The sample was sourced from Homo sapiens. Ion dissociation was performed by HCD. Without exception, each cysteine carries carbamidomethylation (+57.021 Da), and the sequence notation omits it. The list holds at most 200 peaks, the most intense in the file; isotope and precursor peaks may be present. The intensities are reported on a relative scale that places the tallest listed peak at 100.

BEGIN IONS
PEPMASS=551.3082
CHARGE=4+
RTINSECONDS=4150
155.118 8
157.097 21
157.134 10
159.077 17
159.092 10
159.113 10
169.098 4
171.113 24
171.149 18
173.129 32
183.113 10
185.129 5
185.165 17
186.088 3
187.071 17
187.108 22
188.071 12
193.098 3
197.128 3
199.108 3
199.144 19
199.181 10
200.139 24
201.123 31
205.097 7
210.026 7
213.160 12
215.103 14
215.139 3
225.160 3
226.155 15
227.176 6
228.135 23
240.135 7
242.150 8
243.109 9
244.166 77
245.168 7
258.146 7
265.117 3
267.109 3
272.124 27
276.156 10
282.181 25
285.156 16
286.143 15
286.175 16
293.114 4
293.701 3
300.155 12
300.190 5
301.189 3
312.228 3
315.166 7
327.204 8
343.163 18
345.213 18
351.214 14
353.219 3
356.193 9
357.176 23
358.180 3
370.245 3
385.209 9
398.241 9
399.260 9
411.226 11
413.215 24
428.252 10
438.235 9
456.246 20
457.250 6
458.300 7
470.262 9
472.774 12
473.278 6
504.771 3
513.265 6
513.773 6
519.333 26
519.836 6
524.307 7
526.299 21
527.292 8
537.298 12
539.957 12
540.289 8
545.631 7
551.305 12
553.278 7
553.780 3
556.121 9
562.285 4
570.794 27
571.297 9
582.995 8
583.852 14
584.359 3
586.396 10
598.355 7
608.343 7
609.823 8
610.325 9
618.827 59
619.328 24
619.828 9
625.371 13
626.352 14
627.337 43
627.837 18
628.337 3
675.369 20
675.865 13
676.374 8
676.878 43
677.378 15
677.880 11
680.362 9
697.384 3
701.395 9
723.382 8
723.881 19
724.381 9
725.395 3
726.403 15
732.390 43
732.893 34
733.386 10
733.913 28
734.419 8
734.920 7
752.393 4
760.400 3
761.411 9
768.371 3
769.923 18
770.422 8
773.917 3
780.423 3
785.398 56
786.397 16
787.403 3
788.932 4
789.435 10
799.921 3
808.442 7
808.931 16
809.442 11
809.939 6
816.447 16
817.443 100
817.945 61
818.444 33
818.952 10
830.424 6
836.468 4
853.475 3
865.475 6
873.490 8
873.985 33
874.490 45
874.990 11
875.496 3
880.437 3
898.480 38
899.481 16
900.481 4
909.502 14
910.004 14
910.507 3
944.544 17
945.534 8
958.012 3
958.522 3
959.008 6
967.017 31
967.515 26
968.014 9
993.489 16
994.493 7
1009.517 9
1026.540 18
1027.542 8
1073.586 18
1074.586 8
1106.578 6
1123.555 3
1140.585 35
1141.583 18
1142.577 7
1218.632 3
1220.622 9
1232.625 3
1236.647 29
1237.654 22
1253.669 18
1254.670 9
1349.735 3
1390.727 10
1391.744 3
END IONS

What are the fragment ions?
244.17 [y2]; 345.21 [y3]; 458.30 [y4]; 586.40 [y5]; 293.70 [y5²⁺]; 351.21 [y6²⁺]; 816.45 [y7]; 944.54 [y8]; 472.77 [y8²⁺]; 1073.59 [y9]; 537.30 [y9²⁺]; 1236.65 [y10]; 618.83 [y10²⁺]; 1349.74 [y11]; 675.37 [y11²⁺]; 732.39 [y12²⁺]; 788.93 [y13²⁺]; 817.44 [y14²⁺]; 873.99 [y15²⁺]; 583.00 [y15³⁺]; 909.50 [y16²⁺]; 967.02 [y17²⁺]; 171.11 [b2]; 385.21 [b4]; 456.25 [b5]; 626.35 [b7]; 853.48 [b9]; 226.16 [y2-H2O]; 327.20 [y3-H2O]; 1218.63 [y10-H2O]; 609.82 [y10-H2O²⁺]; 723.38 [y12-H2O²⁺]; 723.88 [y12-NH3²⁺]; 780.42 [y13-NH3²⁺]; 808.44 [y14-H2O²⁺]; 808.93 [y14-NH3²⁺]; 865.48 [y15-NH3²⁺]; 958.01 [y17-H2O²⁺]; 438.24 [b5-H2O]; 608.34 [b7-H2O]; 428.25 [a5]; 598.36 [a7]; 551.31 [p⁴⁺]; 242.15 [internal ALG]; 272.12 [internal GVD]; 285.16 [internal GLN]; 300.16 [internal DAL]; 343.16 [internal GVDA]; 357.18 [internal DALG]; 398.24 [internal LGLN]; 245.17 [y2+i]; 358.18 [internal DALG+i]; 457.25 [b5+i]; 473.28 [y8²⁺+i]; 610.33 [y10-H2O²⁺+i]; 619.33 [y10²⁺+i]; 619.83 [y10²⁺+2i]; 675.87 [y11²⁺+i]; 724.38 [y12-NH3²⁺+i]; 732.89 [y12²⁺+i]; 817.95 [y14²⁺+i]; 818.44 [y14²⁺+2i]; 818.95 [y14²⁺+3i]; 874.49 [y15²⁺+i]; 874.99 [y15²⁺+2i]; 875.50 [y15²⁺+3i]; 910.00 [y16²⁺+i]; 910.51 [y16²⁺+2i]; 958.52 [y17-H2O²⁺+i]; 967.52 [y17²⁺+i]; 968.01 [y17²⁺+2i]; 1074.59 [y9+i]; 1237.65 [y10+i]

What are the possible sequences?
#1 LGVDALGLNIYEKDDKLTPK: firm, 99%
Further peaks fit a co-eluting peptide: LSVVLNQLCVLHEK (3+), giving 201.12 [b2]; 276.16 [y2]; 300.19 [b3]; 399.26 [b4]; 413.22 [y3]; 526.30 [y4]; 625.37 [y5]; 785.40 [y6]; 898.48 [y7]; 1026.54 [y8]; 1140.59 [y9]; 1253.67 [y10]